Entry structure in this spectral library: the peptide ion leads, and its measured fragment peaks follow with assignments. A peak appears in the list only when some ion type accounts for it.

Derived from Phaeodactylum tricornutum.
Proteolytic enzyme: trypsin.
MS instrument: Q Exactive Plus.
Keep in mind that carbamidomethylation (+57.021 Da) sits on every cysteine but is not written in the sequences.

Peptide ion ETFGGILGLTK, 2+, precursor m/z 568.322
84.045: 705 = Imm-E-H2O, 84.081: 886 = Imm-K-NH3, 86.097: 3997 = Imm-L/I, 102.055: 675 = a1, 120.081: 10000 = Imm-F, 129.102: 1107 = y1-H2O, 130.086: 354 = y1-NH3, 147.112: 928 = y1,
177.102: 394 = internal FG-CO, 203.102: 965 = a2, 205.097: 436 = internal FG, 213.086: 1246 = b2-H2O, 228.134: 398 = internal GGI, 230.149: 365 = y2-H2O, 231.095: 450 = b2, 248.160: 1472 = y2,
262.118: 432 = internal FGG, 361.243: 439 = y3, 417.176: 547 = b4-H2O, 418.265: 1866 = y4, 474.199: 610 = b5-H2O, 531.349: 1553 = y5, 701.453: 1031 = y7, 758.474: 2683 = y8,
905.541: 887 = y9
Match confidence: confident

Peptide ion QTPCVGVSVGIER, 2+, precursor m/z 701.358
101.071: 3640 = a1, 102.055: 2378 = Imm-E, 175.119: 7090 = y1, 202.118: 1938 = a2, 212.103: 3936 = b2-H2O, 213.086: 1707 = b2-NH3, 230.113: 2362 = b2, 586.809: 4126 = y11(2+),
660.369: 4407 = y6, 692.354: 1674 = precursor-H2O(2+), 816.455: 10000 = y8, 915.526: 4797 = y9, 1075.560: 3516 = y10, 1172.610: 8911 = y11
Match confidence: fairly confident

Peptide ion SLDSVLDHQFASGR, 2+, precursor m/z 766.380
110.071: 1849 = Imm-H, 120.080: 1340 = Imm-F, 173.128: 9639 = a2, 175.118: 1782 = y1, 201.122: 5195 = b2, 203.065: 1475 = internal DS, 316.148: 3638 = b3, 319.171: 1770 = y3,
385.170: 3979 = b4-H2O, 390.207: 2487 = y4, 401.699: 1887 = y7(2+), 403.180: 3052 = b4, 459.211: 1058 = y8(2+), 484.237: 2241 = b5-H2O, 515.755: 2032 = y9(2+), 537.276: 3877 = y5,
608.804: 3149 = y11(2+), 665.333: 4177 = y6, 666.321: 3176 = y12(2+), 757.368: 1125 = precursor-H2O(2+), 757.869: 1184 = precursor-NH3(2+), 802.391: 10000 = y7, 917.416: 7407 = y8, 1030.501: 8872 = y9,
1129.572: 1620 = y10, 1216.603: 1682 = y11, 1331.627: 2444 = y12
Match confidence: confident